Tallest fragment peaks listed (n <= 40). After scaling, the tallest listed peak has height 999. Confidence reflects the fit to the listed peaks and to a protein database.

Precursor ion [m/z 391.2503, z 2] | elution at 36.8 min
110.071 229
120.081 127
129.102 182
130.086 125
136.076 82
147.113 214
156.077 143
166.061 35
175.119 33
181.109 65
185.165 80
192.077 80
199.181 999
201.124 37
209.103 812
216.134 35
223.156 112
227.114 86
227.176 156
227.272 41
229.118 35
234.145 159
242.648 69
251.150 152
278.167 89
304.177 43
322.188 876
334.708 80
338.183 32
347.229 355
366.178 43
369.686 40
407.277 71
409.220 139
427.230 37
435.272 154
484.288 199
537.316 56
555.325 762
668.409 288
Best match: LIAHISK
Probability: 99%
Mods: none; Chemical formula: C36H64N10O9; Calculated monoisotopic mass: 780.4858 Da; Error: +0.3 ppm; Bonds covered: 6 of 6; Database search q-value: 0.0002; Cleavage: one end was not made by the enzyme
Peaks accounted for:
110.071 229 imm. H
120.081 127 ?
129.102 182 y1-H2O
130.086 125 y1-NH3
136.076 82 ?
147.113 214 y1
156.077 143 ?
166.061 35 ?
175.119 33 ?
181.109 65 AH-CO internal
185.165 80 ?
192.077 80 ?
199.181 999 a2
201.124 37 IS internal
209.103 812 AH internal
216.134 35 y2-H2O
223.156 112 HI-CO internal
227.114 86 ?
227.176 156 b2
227.272 41 ?
229.118 35 ?
234.145 159 y2
242.648 69 y4 2+
251.150 152 HI internal
278.167 89 y5 2+
304.177 43 ?
322.188 876 IAH internal
334.708 80 y6 2+
338.183 32 HIS internal
347.229 355 y3
366.178 43 ?
369.686 40 ?
407.277 71 a4
409.220 139 AHIS internal
427.230 37 ?
435.272 154 b4
484.288 199 y4
537.316 56 y5-H2O
555.325 762 y5
668.409 288 y6

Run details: Enzyme: trypsin. Fragmentation method: HCD.